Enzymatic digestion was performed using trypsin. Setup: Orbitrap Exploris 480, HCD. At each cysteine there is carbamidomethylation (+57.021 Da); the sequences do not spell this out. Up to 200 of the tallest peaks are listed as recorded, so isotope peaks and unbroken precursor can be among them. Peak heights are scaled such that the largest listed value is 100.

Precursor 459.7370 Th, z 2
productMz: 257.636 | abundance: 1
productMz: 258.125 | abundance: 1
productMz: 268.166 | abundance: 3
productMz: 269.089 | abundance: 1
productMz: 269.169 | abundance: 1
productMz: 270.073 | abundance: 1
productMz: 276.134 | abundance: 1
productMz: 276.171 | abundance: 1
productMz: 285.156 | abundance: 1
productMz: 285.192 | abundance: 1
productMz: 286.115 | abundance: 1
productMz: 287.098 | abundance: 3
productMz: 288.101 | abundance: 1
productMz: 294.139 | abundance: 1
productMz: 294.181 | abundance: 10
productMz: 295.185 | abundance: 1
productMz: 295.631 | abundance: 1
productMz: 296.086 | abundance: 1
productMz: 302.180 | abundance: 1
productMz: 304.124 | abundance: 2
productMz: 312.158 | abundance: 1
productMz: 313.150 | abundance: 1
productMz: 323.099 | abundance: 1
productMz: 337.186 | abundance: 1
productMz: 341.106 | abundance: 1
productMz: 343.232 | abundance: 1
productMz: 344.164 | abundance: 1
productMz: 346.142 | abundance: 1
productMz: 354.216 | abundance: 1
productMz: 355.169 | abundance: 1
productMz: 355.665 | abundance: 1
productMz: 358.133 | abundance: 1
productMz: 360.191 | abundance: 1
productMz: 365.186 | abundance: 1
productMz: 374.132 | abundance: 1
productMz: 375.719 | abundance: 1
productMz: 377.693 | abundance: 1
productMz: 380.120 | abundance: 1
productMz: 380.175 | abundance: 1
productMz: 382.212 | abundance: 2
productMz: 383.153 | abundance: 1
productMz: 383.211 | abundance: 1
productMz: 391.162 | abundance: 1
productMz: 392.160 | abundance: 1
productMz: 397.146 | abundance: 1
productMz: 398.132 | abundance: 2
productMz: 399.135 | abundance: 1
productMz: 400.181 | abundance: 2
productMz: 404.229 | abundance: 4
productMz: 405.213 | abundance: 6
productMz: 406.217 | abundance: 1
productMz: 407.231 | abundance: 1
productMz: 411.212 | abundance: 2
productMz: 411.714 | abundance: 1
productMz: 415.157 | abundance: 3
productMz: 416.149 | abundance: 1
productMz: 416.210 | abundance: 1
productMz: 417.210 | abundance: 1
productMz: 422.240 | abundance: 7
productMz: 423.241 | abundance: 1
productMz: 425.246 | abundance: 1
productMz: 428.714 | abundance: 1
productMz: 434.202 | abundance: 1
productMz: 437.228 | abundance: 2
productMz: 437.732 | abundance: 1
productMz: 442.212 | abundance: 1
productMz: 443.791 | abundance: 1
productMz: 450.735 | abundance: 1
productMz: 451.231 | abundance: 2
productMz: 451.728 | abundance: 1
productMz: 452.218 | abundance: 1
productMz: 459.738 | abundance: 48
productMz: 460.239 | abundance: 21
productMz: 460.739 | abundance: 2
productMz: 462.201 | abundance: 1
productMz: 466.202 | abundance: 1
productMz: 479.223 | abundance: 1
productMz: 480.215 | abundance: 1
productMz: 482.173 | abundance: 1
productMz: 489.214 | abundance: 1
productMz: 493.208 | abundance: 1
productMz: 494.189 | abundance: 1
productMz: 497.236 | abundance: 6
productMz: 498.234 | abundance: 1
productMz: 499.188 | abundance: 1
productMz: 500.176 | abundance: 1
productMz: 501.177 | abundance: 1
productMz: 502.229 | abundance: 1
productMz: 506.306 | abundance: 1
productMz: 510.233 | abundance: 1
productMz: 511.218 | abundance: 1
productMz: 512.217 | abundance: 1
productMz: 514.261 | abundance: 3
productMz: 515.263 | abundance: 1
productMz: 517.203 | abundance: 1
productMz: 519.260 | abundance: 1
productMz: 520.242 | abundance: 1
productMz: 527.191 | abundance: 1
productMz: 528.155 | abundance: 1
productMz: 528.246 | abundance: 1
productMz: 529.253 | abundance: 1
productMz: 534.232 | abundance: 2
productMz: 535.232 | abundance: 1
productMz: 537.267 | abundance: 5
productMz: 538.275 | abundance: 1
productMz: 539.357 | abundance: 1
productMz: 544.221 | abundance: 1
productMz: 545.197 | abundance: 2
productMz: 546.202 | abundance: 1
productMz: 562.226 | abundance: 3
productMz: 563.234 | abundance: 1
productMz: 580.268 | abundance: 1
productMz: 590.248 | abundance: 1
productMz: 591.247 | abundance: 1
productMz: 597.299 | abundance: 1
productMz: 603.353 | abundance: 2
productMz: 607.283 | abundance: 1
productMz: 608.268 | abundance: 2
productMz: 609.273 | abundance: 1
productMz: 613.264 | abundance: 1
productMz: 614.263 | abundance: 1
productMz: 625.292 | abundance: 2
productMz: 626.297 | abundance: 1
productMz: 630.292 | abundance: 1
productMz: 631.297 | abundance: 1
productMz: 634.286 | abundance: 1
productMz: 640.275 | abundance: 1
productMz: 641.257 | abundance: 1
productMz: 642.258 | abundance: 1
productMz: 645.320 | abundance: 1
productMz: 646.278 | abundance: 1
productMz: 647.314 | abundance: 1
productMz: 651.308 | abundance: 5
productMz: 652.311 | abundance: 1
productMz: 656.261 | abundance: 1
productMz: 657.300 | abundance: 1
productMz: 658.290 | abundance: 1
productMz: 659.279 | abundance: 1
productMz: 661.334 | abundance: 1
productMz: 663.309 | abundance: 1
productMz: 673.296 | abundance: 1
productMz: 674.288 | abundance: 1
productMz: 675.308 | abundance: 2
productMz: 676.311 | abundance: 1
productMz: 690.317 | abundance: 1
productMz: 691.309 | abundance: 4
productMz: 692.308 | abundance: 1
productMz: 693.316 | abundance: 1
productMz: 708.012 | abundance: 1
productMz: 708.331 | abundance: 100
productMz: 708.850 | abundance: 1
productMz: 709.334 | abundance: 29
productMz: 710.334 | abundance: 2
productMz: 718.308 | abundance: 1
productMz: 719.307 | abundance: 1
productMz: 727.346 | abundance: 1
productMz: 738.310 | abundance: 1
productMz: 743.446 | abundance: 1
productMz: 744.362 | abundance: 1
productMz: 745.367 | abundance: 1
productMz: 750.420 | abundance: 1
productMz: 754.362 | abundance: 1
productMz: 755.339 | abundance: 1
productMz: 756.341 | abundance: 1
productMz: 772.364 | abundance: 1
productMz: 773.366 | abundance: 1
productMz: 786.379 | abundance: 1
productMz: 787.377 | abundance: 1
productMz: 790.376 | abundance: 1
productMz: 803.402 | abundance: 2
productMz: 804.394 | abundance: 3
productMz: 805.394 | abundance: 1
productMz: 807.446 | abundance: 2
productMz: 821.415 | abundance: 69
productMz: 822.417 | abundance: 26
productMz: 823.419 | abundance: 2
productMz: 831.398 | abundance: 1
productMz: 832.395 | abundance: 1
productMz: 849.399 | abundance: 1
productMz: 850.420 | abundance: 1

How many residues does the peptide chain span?
8 residues.

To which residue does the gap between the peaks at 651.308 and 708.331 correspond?
It works out to 57.023, which fits glycine (G) (residue mass 57.021).

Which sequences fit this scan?
PLGNDQFK - 0.99

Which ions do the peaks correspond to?
268.166  b3
269.169  b3 isotope
276.134  QF internal
276.171  y2-H2O
285.156  LGN internal
287.098  GND internal
288.101  GND internal isotope
294.181  y2
295.185  y2 isotope
354.216  a4
358.133  NDQ internal
365.186  b4-NH3
382.212  b4
391.162  DQF internal
400.181  LGND internal
404.229  y3-H2O
405.213  y3-NH3
406.217  y3-NH3 isotope
411.212  y7 2+
411.714  y7 2+ isotope
415.157  GNDQ internal
422.240  y3
423.241  y3 isotope
450.735  precursor-H2O 2+
459.738  precursor 2+
460.239  precursor 2+ isotope
460.739  precursor 2+ 2nd isotope
479.223  b5-H2O
497.236  b5
519.260  y4-H2O
520.242  y4-NH3
537.267  y4
538.275  y4 isotope
597.299  a6
607.283  b6-H2O
608.268  b6-NH3
609.273  b6-NH3 isotope
625.292  b6
626.297  b6 isotope
634.286  y5-NH3
651.308  y5
652.311  y5 isotope
690.317  y6-H2O
691.309  y6-NH3
692.308  y6-NH3 isotope
693.316  y6-NH3 2nd isotope
708.331  y6
709.334  y6 isotope
710.334  y6 2nd isotope
755.339  b7-NH3
756.341  b7-NH3 isotope
772.364  b7
773.366  b7 isotope
803.402  y7-H2O
804.394  y7-NH3
805.394  y7-NH3 isotope
821.415  y7
822.417  y7 isotope
823.419  y7 2nd isotope

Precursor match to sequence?
The m/z calculates to 459.7376, so the error is -1.3 ppm.

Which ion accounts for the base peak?
m/z 708.331 = y6; the last 6 residues (GNDQFK), charge 1+.

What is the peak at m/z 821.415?
The peak at m/z 821.415 comes from y7, that is, the last 7 residues (LGNDQFK), charge 1+.

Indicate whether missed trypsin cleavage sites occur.
Missed sites: 0.